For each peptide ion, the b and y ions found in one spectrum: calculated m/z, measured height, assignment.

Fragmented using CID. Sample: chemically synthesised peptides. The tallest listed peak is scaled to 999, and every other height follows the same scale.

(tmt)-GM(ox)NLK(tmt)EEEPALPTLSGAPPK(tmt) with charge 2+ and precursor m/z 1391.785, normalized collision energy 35
[
473.328: 55 <y2>
570.381: 999 <y3>
641.418: 55 <y4>
698.440: 55 <y5>
785.472: 166 <y6>
898.556: 55 <y7>
1018.612: 111 <b5>
1071.579: 55 <b16++>
1096.656: 888 <y9>
1107.098: 111 <b17++>
1147.655: 111 <b6>
1155.624: 111 <b18++>
1209.740: 111 <y10>
1276.697: 222 <b7>
1405.740: 389 <b8>
1506.873: 166 <y13>
1573.830: 55 <b10>
1635.916: 55 <y14>
1686.914: 777 <b11>
1998.098: 166 <b14>
]

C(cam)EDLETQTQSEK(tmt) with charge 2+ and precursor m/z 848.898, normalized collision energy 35
[
290.081: 50 <b2>
376.276: 412 <y1>
405.107: 200 <b3>
475.261: 25 <y6++>
505.318: 200 <y2>
518.192: 137 <b4>
590.306: 25 <y8++>
592.350: 587 <y3>
646.848: 37 <y9++>
647.234: 362 <b5>
704.362: 75 <y10++>
720.409: 425 <y4>
748.282: 212 <b6>
821.457: 999 <y5>
876.340: 175 <b7>
949.515: 312 <y6>
977.388: 137 <b8>
1050.563: 849 <y7>
1105.447: 125 <b9>
1179.605: 400 <y8>
1192.479: 62 <b10>
1292.690: 87 <y9>
1321.521: 137 <b11>
1407.716: 112 <y10>
]

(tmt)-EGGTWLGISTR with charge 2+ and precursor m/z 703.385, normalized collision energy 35
[
276.167: 40 <y2>
323.698: 20 <y6++>
359.213: 480 <b1>
363.199: 160 <y3>
416.234: 110 <b2>
473.256: 80 <b3>
476.283: 90 <y4>
533.304: 480 <y5>
574.303: 250 <b4>
646.388: 639 <y6>
760.383: 959 <b5>
832.468: 230 <y7>
873.467: 699 <b6>
930.488: 729 <b7>
933.515: 130 <y8>
990.537: 140 <y9>
1043.572: 819 <b8>
1047.558: 999 <y10>
1130.604: 200 <b9>
1231.652: 180 <b10>
]

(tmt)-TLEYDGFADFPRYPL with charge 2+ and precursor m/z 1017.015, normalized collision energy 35
[
331.218: 30 <b1>
444.302: 50 <b2>
548.319: 40 <y4>
573.345: 210 <b3>
645.372: 80 <y5>
736.408: 110 <b4>
792.440: 979 <y6>
795.367: 10 <y13++>
821.409: 140 <b12++>
851.435: 999 <b5>
902.941: 90 <b13++>
907.467: 40 <y7>
908.456: 50 <b6>
951.467: 120 <b14++>
978.504: 30 <y8>
1055.525: 30 <b7>
1125.573: 30 <y9>
1126.562: 50 <b8>
1182.594: 849 <y10>
1241.589: 729 <b9>
1297.621: 110 <y11>
1388.657: 80 <b10>
1460.684: 80 <y12>
1589.727: 30 <y13>
1702.811: 30 <y14>
1804.874: 10 <b13>
]

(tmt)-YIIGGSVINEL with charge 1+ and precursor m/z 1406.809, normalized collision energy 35
[
393.234: 30 <b1>
506.318: 250 <b2>
619.402: 360 <b3>
676.423: 180 <b4>
733.445: 170 <b5>
788.415: 10 <y8>
820.477: 500 <b6>
901.499: 450 <y9>
919.545: 649 <b7>
1014.583: 40 <y10>
1032.629: 829 <b8>
1146.672: 470 <b9>
1275.715: 999 <b10>
]

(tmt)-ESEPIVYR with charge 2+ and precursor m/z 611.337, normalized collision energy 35
[
175.119: 70 <y1>
338.182: 70 <y2>
359.213: 240 <b1>
437.251: 40 <y3>
446.245: 140 <b2>
550.335: 20 <y4>
575.287: 999 <b3>
647.388: 909 <y5>
672.340: 70 <b4>
776.430: 70 <y6>
785.424: 529 <b5>
863.462: 330 <y7>
884.493: 629 <b6>
1047.556: 320 <b7>
]

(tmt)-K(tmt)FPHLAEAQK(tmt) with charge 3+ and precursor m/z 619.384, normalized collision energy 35
[
294.218: 30 <b1++>
367.752: 110 <b2++>
376.276: 230 <y1>
416.278: 40 <b3++>
484.808: 999 <b4++>
504.334: 240 <y2>
513.301: 40 <y7++>
541.350: 819 <b5++>
561.827: 110 <y8++>
575.371: 450 <y3>
576.868: 519 <b6++>
587.428: 220 <b1>
635.361: 20 <y9++>
641.390: 500 <b7++>
676.908: 270 <b8++>
704.414: 310 <y4>
734.497: 120 <b2>
740.937: 200 <b9++>
775.451: 619 <y5>
888.535: 280 <y6>
968.608: 70 <b4>
1025.594: 30 <y7>
1081.692: 70 <b5>
1122.647: 70 <y8>
1269.715: 20 <y9>
1352.809: 10 <b8>
]

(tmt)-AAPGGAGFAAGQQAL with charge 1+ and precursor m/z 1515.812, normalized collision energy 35
[
459.256: 20 <y4>
526.319: 30 <b4>
583.340: 70 <b5>
587.315: 10 <y6>
654.377: 140 <b6>
658.352: 20 <y7>
711.399: 120 <b7>
805.420: 10 <y8>
858.467: 340 <b8>
862.442: 20 <y9>
929.504: 410 <b9>
933.479: 10 <y10>
990.500: 30 <y11>
1000.541: 380 <b10>
1047.522: 40 <y12>
1057.563: 150 <b11>
1144.575: 999 <y13>
1185.621: 400 <b12>
1215.612: 280 <y14>
1313.680: 549 <b13>
1384.717: 500 <b14>
]

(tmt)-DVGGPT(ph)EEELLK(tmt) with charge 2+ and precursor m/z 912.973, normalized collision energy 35
[
345.197: 250 <b1>
376.276: 390 <y1>
444.266: 190 <b2>
489.360: 170 <y2>
501.287: 150 <b3>
558.308: 220 <b4>
585.796: 30 <y7++>
602.444: 250 <y3>
634.323: 50 <y8++>
655.361: 50 <b5>
691.344: 40 <y10++>
731.486: 220 <y4>
740.879: 60 <y11++>
836.375: 60 <b6>
860.529: 999 <y5>
965.418: 480 <b7>
989.572: 739 <y6>
1094.460: 120 <b8>
1170.586: 60 <y7>
1223.503: 80 <b9>
1267.638: 60 <y8>
1324.660: 80 <y9>
1336.587: 60 <b10>
1381.681: 150 <y10>
1449.671: 160 <b11>
1480.750: 120 <y11>
]

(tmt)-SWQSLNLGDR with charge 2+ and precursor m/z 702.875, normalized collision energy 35
[
287.651: 20 <y5++>
290.146: 20 <y2>
317.202: 260 <b1>
347.167: 60 <y3>
460.251: 130 <y4>
503.282: 230 <b2>
574.294: 150 <y5>
631.340: 509 <b3>
687.378: 250 <y6>
718.372: 310 <b4>
774.410: 460 <y7>
831.456: 350 <b5>
902.469: 320 <y8>
945.499: 609 <b6>
1058.583: 320 <b7>
1088.548: 450 <y9>
1115.605: 100 <b8>
1230.632: 999 <b9>
]

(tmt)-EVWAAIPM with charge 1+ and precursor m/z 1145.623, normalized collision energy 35
[
458.281: 10 <b2>
644.361: 20 <b3>
715.398: 50 <b4>
786.435: 280 <b5>
899.519: 999 <b6>
996.572: 10 <b7>
]